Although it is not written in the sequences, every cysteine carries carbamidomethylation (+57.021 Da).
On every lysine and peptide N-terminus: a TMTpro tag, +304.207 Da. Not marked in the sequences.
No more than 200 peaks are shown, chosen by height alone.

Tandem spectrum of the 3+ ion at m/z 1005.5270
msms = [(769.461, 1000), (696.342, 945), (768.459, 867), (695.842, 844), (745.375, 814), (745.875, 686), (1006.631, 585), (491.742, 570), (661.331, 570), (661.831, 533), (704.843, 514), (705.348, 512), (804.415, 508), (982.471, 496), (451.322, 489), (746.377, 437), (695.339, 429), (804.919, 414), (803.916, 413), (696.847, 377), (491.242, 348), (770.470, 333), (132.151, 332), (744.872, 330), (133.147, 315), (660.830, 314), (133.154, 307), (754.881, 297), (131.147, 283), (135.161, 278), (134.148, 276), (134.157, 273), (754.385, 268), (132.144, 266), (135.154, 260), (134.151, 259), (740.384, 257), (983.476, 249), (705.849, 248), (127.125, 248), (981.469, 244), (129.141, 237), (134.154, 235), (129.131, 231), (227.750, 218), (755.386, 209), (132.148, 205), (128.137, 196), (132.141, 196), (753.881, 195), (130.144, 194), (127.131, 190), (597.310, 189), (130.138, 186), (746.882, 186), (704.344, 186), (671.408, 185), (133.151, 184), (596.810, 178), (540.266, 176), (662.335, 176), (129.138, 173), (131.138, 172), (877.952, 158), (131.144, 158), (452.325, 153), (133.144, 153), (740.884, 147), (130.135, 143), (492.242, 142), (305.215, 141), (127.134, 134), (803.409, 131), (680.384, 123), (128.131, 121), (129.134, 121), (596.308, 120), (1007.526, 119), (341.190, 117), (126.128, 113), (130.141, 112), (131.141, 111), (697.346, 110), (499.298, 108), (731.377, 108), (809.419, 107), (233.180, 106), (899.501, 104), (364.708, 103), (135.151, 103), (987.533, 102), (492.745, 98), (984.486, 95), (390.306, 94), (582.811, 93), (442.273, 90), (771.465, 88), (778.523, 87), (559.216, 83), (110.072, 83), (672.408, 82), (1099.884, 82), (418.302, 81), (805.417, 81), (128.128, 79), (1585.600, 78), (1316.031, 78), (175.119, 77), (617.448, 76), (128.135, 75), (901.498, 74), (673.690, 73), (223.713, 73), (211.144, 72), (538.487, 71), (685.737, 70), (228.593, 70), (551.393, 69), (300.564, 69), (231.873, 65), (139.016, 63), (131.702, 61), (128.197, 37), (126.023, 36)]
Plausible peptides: {"HTHEGDPLESVVFIYSMPGYK": "99%"}
PTMs: only the fixed ones
Explained intensity: 44%
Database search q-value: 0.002
Identified fragments: y4 (768.459), y1 (451.322), b10-H2O(2+) (695.339), b6(2+) (491.242), reporter ion (132.151), b11-H2O(2+) (744.872), reporter ion (133.147), b9(2+) (660.830), reporter ion (133.154), b11(2+) 13C2 (754.881), reporter ion (131.147), reporter ion (135.161), reporter ion (134.148), reporter ion (134.157), b11(2+) 13C (754.385), reporter ion (132.144), reporter ion (135.154), reporter ion (134.151), reporter ion (127.125), b6 (981.469), reporter ion (129.141), reporter ion (134.154), reporter ion (129.131), b11(2+) 13C3 (755.386), reporter ion (132.148), reporter ion (128.137), reporter ion (132.141), b11(2+) (753.881), reporter ion (130.144), reporter ion (127.131), reporter ion (130.138), b10(2+) (704.344), y3 (671.408), reporter ion (133.151), reporter ion (129.138), reporter ion (131.138), reporter ion (131.144), y1 13C (452.325), reporter ion (133.144), reporter ion (130.135), whole tag (305.215), reporter ion (127.134), b12(2+) (803.409), b3 (680.384), reporter ion (128.131), reporter ion (129.134), b8(2+) (596.308), reporter ion (126.128), reporter ion (130.141), reporter ion (131.141), b4 (809.419), y5 (899.501), reporter ion (135.151), b1 (442.273), immonium H (110.072), y3 13C (672.408), reporter ion (128.128), reporter ion (128.135)

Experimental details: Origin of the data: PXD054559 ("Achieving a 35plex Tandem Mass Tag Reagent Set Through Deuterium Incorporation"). Sampled organism(s): Homo sapiens. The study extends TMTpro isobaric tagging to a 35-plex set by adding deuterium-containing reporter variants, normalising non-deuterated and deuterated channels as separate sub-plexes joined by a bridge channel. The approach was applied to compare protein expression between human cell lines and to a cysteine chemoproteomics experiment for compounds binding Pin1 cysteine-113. Conditions of this sample: material: cells. The peptides result from digestion with trypsin. Method used for fragmentation: HCD.